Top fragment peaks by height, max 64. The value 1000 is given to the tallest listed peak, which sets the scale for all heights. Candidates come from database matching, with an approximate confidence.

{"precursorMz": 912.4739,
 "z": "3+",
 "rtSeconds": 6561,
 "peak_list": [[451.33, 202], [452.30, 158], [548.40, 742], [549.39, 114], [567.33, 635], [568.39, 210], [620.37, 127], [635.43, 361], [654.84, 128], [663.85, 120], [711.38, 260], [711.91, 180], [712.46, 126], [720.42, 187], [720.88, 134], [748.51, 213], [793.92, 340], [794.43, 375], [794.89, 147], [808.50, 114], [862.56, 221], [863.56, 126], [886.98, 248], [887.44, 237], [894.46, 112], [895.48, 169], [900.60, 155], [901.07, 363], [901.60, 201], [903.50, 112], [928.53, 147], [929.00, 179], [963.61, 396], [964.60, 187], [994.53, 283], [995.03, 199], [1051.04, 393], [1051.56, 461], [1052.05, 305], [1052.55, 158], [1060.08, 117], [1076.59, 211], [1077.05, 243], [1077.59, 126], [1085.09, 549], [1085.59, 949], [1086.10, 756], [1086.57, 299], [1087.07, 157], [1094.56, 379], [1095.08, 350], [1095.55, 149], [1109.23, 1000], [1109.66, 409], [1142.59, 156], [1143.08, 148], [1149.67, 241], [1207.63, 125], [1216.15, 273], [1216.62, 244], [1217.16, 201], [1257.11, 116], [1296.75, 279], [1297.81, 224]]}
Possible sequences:
1. [iTRAQ8plex]-FN[Deamidated]GGGHINHSIFWTNLSPK[iTRAQ8plex] | high
Modifications: an iTRAQ 8-plex tag on the N-terminus, deamidation on N2 and an iTRAQ 8-plex tag on K19 | Chemical formula: C112[13C]14H187N33[15N]2O33 | Monoisotopic mass: 2734.4441 Da | Explained intensity: 43% | Cleavages seen: 12 of 18 | Protein's organism: Rattus norvegicus | Residues the ladder does not order: G3-H9
Peak assignments:
y2 548.40
b2 567.33
y17++ 1085.09
y6 963.61
b16++ 1051.04
b17++ 1094.56
y3 635.43
b12++ 793.92
b15++ 994.53
y8 1296.75
b11-H2O++ 711.38
b13++ 886.98
y7 1149.67
y8 13C 1297.81
y5 862.56
y4 748.51
b2 13C 568.39
y1 451.33
b11++ or b5-H2O 720.42
y6 13C 964.60
y18++ 1142.59
b14-H2O++ 928.53
b10-H2O++ 654.84
b9++ 620.37
y5 13C 863.56
b10++ 663.85
y2 13C 549.39

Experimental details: Species of origin: Rattus norvegicus. Experimental condition: strain: Sprague Dawley; material: primary neonatal cardiomyocytes; treatment: anti-Flag immunoprecipitation; medium: DMEM/F12 with 10% fetal bovine serum; mixed conditions: 3 Flag-MEF2A transfected and 3 non-transfected control IPs. Enzymatic digestion was performed using trypsin. Mass spectrometer Orbitrap Fusion, fragmentation CID. Fragment masses are of low resolution, good to about 0.5 m/z.